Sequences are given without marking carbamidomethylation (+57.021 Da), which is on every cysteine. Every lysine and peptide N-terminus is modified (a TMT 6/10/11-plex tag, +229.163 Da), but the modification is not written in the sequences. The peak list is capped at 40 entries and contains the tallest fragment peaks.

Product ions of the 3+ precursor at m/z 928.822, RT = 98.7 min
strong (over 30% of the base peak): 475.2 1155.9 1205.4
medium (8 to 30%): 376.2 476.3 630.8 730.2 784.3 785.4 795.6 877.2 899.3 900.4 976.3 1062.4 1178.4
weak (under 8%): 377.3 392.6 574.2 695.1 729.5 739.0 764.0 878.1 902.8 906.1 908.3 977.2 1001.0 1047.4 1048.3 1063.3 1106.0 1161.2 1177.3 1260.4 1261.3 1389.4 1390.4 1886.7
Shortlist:
- EGNYAIVANVESMDYDPLVVK (prob. 0.99)
PTMs: only the fixed ones
Chemical formula: C119[13C]8H200N26[15N]2O39S
Explained intensity: 90%
Fragment matches: b19++ at 1155.9, b20++ at 1205.4, y2+ at 475.2, y1+ at 376.2, y6+ at 899.3, y5+ at 784.3, b10++ at 630.8, y6+ isotope at 900.4, y5+ isotope at 785.4, b7+ at 976.3, b6+ at 877.2, y2+ isotope at 476.3, y7+ at 1062.4, b12-H2O++ or b12-NH3++ at 730.2, y8+ at 1177.3, y7+ isotope at 1063.3, y3+ at 574.2, b6+ isotope at 878.1, b7+ isotope at 977.2, b18++ at 1106.0, b8+ at 1047.4, b12++ at 739.0, b10+ at 1260.4, b16++ at 1001.0, y5++ at 392.6, y1+ isotope at 377.3, b8+ isotope at 1048.3, b11+ at 1389.4, b5+ at 764.0, b10+ isotope at 1261.3, b11+ isotope at 1390.4, b11++ at 695.1, b9+ at 1161.2

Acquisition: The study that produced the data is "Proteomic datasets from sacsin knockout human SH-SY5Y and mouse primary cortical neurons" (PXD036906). This sample is of Mus musculus origin. Digestion enzyme: trypsin. Acquired with CID fragmentation. Fragment masses are of low resolution, good to about 0.5 m/z.